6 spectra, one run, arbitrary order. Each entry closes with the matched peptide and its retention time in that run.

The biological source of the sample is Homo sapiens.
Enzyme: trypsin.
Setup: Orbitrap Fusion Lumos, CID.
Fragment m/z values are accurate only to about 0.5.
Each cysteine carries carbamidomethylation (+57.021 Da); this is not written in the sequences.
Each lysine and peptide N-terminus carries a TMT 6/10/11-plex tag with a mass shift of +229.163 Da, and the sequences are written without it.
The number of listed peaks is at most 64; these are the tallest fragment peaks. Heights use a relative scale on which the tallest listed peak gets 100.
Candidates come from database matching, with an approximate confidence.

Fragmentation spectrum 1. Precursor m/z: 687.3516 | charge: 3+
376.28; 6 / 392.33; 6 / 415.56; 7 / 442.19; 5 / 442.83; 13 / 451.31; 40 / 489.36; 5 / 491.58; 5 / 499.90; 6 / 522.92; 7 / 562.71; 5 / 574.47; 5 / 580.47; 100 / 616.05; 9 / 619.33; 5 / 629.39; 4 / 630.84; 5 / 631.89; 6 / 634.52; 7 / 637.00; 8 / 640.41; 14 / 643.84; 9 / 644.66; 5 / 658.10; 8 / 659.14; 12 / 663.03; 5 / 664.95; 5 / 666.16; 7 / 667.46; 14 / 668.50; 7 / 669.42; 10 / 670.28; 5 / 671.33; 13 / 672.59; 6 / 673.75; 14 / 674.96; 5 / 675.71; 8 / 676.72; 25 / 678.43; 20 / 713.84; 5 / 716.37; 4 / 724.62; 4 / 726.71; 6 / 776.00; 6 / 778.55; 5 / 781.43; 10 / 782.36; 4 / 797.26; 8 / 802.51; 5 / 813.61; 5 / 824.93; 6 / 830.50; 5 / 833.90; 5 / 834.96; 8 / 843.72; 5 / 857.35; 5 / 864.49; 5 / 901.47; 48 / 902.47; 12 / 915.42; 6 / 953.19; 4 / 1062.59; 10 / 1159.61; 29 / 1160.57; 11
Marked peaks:
y3 +CGR	392.33
y6 +FEL	781.43
y9 +PAL	1062.59
y10 +P	1159.61
y10^2	580.47
y11^2 +A	616.05
b5	619.33
b6 +P	716.37
b7 +N	830.50
b8 +A	901.47
b8^2	451.31
b12^2	640.41
a2	376.28
y6+i	782.36
b8+i	902.47
y10+i	1160.57
Putative peptide: SSASGPNAPPALFELCGR, 0.99
RT: 112.4 min

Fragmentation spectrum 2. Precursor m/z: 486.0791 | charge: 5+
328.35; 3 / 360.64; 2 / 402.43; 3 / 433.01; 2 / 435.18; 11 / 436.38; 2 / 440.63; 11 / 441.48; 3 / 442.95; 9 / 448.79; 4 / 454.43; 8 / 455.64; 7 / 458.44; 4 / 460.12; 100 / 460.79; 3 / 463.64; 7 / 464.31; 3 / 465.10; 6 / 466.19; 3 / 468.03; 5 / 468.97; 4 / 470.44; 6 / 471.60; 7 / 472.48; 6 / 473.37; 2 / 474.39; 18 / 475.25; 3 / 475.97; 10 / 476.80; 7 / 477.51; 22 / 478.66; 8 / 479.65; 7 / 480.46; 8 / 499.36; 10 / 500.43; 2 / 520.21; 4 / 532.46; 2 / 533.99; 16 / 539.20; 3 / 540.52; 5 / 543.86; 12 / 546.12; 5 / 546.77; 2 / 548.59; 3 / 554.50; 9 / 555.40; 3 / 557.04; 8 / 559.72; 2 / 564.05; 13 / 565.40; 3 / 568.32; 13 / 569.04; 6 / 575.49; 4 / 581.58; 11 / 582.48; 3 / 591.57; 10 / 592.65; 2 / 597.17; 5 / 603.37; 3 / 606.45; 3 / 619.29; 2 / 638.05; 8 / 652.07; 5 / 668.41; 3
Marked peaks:
y5	499.36
y10^2	533.99
y15^3	543.86
y16^3 +L	581.58
b14^3	591.57
y5+i	500.43
Putative peptide: REGLLATHPRPGQERPGVAR, 0.98
RT: 41.3 min

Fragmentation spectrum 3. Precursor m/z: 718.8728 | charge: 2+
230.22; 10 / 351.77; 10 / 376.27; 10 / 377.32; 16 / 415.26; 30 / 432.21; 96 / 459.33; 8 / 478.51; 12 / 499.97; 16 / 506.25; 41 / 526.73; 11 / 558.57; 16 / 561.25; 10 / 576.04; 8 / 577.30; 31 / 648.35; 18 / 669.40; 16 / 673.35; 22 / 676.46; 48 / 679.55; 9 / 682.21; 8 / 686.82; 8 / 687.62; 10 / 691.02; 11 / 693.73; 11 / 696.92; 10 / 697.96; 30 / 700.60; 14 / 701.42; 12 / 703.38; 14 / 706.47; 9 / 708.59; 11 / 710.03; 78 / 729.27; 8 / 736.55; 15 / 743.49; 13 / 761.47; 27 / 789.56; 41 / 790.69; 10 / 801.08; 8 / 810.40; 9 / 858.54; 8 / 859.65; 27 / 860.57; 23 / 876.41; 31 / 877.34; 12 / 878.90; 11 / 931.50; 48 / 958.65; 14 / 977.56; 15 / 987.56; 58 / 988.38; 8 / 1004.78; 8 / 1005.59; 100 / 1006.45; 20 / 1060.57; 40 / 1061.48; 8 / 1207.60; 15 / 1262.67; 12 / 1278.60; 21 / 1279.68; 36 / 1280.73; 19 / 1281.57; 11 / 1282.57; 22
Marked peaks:
y3 +PCR	432.21
y4 +E	561.25
y5 +S	648.35
y6 +L	761.47
y8 +AV	931.50
y9 +E	1060.57
b1 +F	377.32
b2 +E	506.25
b3 +A	577.30
b4 +V	676.46
b5 +L	789.56
b6 +S	876.41
b7 +E	1005.59
b9 +PC	1262.67
y3-NH3	415.26
b6-H2O	858.54
b7-H2O	987.56
a7	977.56
precursor-H2O^2	710.03
b5+i	790.69
b6+i	877.34
b7-H2O+i	988.38
b7+i	1006.45
y9+i	1061.48
Putative peptide: FEAVLSEPCR, 0.99
RT: 99.4 min

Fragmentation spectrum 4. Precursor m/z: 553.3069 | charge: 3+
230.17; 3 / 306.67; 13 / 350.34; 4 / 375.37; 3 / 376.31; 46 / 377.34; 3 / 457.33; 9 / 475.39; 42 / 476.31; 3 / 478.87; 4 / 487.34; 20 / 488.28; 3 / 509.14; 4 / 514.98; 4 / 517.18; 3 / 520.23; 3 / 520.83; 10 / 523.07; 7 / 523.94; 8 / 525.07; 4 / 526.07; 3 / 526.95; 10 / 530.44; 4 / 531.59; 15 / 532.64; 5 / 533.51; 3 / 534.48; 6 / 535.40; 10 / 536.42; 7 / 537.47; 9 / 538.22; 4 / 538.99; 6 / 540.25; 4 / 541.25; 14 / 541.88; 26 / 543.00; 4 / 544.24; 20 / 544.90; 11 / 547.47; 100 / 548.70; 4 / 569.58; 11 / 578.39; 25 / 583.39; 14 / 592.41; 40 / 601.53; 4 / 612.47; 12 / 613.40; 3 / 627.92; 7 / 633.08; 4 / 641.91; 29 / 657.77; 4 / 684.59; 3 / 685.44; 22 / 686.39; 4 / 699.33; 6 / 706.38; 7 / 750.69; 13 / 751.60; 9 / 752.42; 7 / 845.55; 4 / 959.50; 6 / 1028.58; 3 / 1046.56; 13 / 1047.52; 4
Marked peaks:
y1 +K	376.31
y2 +V	475.39
y3 +H	612.47
y3^2	306.67
y4^2 +S	350.34
y6^2 +CN	487.34
y8^2 +VE	601.53
b2 +NI	457.33
b4 +VE	685.44
b5 +C	845.55
b6 +N	959.50
b7 +S	1046.56
b7^2	523.94
b8^2 +H	592.41
b9^2 +V	641.91
b7-H2O	1028.58
b8-H2O^2	583.39
precursor-H2O^3	547.47
y1+i	377.34
y2+i	476.31
y3+i	613.40
b4+i	686.39
b7+i	1047.52
Putative peptide: NIVECNSHVK, 0.99
RT: 51.3 min

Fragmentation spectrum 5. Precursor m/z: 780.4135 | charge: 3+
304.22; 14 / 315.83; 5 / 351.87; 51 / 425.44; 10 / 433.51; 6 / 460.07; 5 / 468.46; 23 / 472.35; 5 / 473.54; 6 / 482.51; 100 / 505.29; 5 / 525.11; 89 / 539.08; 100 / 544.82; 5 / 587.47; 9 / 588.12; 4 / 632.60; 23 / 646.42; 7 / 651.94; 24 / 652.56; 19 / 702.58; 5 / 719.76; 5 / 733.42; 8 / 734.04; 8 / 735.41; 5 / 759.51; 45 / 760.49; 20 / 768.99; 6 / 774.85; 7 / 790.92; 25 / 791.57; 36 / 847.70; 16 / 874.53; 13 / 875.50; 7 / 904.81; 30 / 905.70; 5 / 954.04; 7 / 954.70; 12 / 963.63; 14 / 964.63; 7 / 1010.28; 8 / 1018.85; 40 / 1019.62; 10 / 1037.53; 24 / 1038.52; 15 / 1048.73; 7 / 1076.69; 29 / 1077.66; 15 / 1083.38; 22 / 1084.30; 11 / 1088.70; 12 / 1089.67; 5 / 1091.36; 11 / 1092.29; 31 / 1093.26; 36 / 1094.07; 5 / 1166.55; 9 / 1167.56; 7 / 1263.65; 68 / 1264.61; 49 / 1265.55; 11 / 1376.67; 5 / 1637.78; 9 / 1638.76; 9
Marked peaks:
y2 +ER	304.22
y5 +NVE	646.42
y6 +L	759.51
y7 +D	874.53
y8 +Y	1037.53
y9 +E	1166.55
y10 +P	1263.65
y10^2	632.60
y11 +L	1376.67
y13 +FN	1637.78
b1 +K	587.47
b2 +D	702.58
b2^2	351.87
b3^2 +F	425.44
b4 +N	963.63
b4^2	482.51
b5 +L	1076.69
b5^2	539.08
b7^2 +PE	651.94
b8^2 +Y	733.42
b9^2 +D	790.92
b10^2 +L	847.70
b11^2 +N	904.81
b12^2 +V	954.04
b13^2 +E	1018.85
b14^2 +E	1083.38
a5	1048.73
y6+i	760.49
y7+i	875.50
b4+i	964.63
y8+i	1038.52
b5+i	1077.66
y9+i	1167.56
y10+i	1264.61
y13+i	1638.76
Putative peptide: KDFNLPEYDLNVEER, 0.99
RT: 112.8 min

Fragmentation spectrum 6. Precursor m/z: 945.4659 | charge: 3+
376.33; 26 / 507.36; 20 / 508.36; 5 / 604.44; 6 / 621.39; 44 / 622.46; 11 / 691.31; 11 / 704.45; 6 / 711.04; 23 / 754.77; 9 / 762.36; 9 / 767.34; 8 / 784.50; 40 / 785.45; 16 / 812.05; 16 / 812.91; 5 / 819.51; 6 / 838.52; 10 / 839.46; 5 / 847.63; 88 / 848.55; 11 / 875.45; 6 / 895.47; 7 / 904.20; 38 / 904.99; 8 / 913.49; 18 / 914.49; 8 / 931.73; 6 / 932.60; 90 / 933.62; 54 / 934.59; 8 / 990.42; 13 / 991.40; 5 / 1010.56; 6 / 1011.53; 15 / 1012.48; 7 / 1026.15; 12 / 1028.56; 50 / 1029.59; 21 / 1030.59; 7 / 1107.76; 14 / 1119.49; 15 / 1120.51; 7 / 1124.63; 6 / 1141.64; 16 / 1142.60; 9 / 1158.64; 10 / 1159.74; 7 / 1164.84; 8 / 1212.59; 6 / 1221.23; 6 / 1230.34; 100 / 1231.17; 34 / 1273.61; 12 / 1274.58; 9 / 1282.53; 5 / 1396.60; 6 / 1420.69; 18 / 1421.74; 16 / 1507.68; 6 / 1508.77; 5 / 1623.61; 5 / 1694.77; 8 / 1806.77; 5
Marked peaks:
y1 +K	376.33
y2 +M	507.36
y3 +N	621.39
y4 +Y	784.50
y5 +E	913.49
y6 +D	1028.56
y7 +L	1141.64
y8 +A	1212.59
b4	704.45
b5 +D	819.51
b6 +L	932.60
b8 +PE	1158.64
b9 +D	1273.61
b10 +F	1420.69
b10^2	711.04
b11 +S	1507.68
b11^2	754.77
b12^2 +D	812.05
b13^2 +A	847.63
b14^2 +L	904.20
b16^2 +DE	1026.15
b17^2 +Y	1107.76
b18^2 +N	1164.84
b19^2 +M	1230.34
y3-NH3	604.44
y4-NH3	767.34
y6-H2O	1010.56
y7-NH3	1124.63
b13-H2O^2	838.52
b19-H2O^2	1221.23
y6-NH3 or b7-H2O	1011.53
y2+i	508.36
y3+i	622.46
y4+i	785.45
b6+i	933.62
y7+i	1142.60
b8+i	1159.74
b9+i	1274.58
b10+i	1421.74
b11+i	1508.77
Putative peptide: VFLDDLPEDFSDALDEYNMK, 0.99
RT: 153.1 min